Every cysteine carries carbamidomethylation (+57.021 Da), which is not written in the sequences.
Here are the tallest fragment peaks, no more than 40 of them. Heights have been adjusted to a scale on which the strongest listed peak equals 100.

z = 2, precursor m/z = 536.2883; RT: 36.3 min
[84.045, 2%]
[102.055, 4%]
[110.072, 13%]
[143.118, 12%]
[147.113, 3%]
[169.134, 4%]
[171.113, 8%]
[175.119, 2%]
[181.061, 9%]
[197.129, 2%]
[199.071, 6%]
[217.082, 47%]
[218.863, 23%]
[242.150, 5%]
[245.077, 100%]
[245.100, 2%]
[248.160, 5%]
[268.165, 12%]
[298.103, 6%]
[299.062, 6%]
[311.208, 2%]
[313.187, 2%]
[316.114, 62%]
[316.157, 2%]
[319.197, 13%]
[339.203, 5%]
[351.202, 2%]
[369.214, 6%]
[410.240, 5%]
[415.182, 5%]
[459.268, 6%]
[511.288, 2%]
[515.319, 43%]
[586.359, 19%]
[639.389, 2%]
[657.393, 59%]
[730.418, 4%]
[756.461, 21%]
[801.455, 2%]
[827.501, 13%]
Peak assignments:
  84.045 immonium E-H2O
  102.055 immonium E
  143.118 internal-AV-CO
  147.113 y1
  169.134 internal-PV-CO
  171.113 internal-AV
  197.129 internal-PV
  217.082 a2
  242.150 internal-AVA
  245.077 b2
  248.160 y2
  268.165 internal-APV
  298.103 b3-H2O
  313.187 internal-AVAA
  316.114 b3
  319.197 y3
  339.203 internal-VAAP
  369.214 internal-PVAT
  415.182 b4
  515.319 y5
  586.359 y6
  639.389 y7-H2O
  657.393 y7
  756.461 y8
  827.501 y9
Sequence: DEAVAAPVATK
Posterior probability: 0.99
Mods: none | Calculated monoisotopic mass: 1070.5608 Da | Mass error: +1.2 ppm | Matched intensity: 84% | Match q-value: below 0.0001 | Organism: Drosophila melanogaster | Observed mass: 1070.562 Da

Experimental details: The origin of the sample is Drosophila melanogaster. Sample conditions: material: flight muscle. Digestion: trypsin. Note that the data were acquired on Q Exactive HF with HCD fragmentation.